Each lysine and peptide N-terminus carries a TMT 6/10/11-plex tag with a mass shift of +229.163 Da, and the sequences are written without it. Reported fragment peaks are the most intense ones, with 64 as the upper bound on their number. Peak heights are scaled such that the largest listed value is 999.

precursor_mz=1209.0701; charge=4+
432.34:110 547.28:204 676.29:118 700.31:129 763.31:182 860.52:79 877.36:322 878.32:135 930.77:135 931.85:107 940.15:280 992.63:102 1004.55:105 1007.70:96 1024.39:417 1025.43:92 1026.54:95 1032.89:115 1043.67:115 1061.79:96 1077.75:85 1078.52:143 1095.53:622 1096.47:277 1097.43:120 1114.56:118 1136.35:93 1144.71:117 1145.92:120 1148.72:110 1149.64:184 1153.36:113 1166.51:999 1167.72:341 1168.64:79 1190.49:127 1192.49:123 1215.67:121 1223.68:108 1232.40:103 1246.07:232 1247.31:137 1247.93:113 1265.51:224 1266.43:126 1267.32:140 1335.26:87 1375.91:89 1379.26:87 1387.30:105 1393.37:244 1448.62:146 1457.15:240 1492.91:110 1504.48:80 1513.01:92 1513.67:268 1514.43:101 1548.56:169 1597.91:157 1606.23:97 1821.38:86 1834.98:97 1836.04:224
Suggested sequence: NINDEDLTS[+79.9663]PLKELNGQS[+79.9663]PVQLSVDEIVAAM[+15.9949]NSEDQER as its M+1 isotope
P(correct): 65%
Competing matches: NINDEDLTSPLKELN[+0.9840]GQS[+79.9663]PVQLS[+79.9663]VDEIVAAM[+15.9949]NSEDQER (prob. 10%); NINDEDLTS[+79.9663]PLKELNGQSPVQLS[+79.9663]VDEIVAAM[+15.9949]NSEDQER as its M+1 isotope (prob. 10%)
Protein's organism: Drosophila melanogaster
Annotated peaks (best match):
432.34 110 y3
547.28 204 y4
676.29 118 y5
700.31 129 ?
763.31 182 y6
860.52 79 y7-NH3
877.36 322 y7
878.32 135 y7 isotope
930.77 135 ?
931.85 107 ?
940.15 280 b12 2+
992.63 102 ?
1004.55 105 b13 2+
1007.70 96 ?
1024.39 417 y8
1025.43 92 y8 isotope
1026.54 95 b7-NH3
1032.89 115 ?
1043.67 115 b7
1061.79 96 ?
1077.75 85 ?
1078.52 143 ?
1095.53 622 y9
1096.47 277 y9 isotope
1097.43 120 ?
1114.56 118 y20-H2O 2+
1136.35 93 ?
1144.71 117 b8
1145.92 120 ?
1148.72 110 ?
1149.64 184 ?
1153.36 113 ?
1166.51 999 y10
1167.72 341 ?
1168.64 79 ?
1190.49 127 ?
1192.49 123 ?
1215.67 121 ?
1223.68 108 ?
1232.40 103 ?
1246.07 232 ?
1247.31 137 ?
1247.93 113 ?
1265.51 224 y11
1266.43 126 y11 isotope
1267.32 140 ?
1335.26 87 ?
1375.91 89 ?
1379.26 87 ?
1387.30 105 ?
1393.37 244 ?
1448.62 146 ?
1457.15 240 ?
1492.91 110 ?
1504.48 80 b22-NH3 2+
1513.01 92 b22 2+
1513.67 268 ?
1514.43 101 ?
1548.56 169 ?
1597.91 157 ?
1606.23 97 b24 2+
1821.38 86 ?
1834.98 97 ?
1836.04 224 y30-H2O 2+

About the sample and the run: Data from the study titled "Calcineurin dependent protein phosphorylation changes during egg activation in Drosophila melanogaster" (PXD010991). The sample analysed here came from Drosophila melanogaster. The study examines how the calcium-activated phosphatase calcineurin regulates protein phosphorylation and abundance during egg stimulation in Drosophila. Mature oocytes and activated unfertilized eggs from control females and from females with germline calcineurin perturbation (CanB2 knockdown or constitutively active CnA) were compared by TMT10plex-labelled global proteomics and TiO2-enriched phosphoproteomics. Experimental condition: material: mature oocytes and activated unfertilized eggs (mixed in TMT set); extract: global proteome (high-pH reversed-phase fractions combined); mixed conditions: control and calcineurin-perturbed germline, oocyte and activated egg. Enzyme used for proteolysis: trypsin. MS used: Orbitrap Fusion. Fragment masses are of low resolution, good to about 0.5 m/z.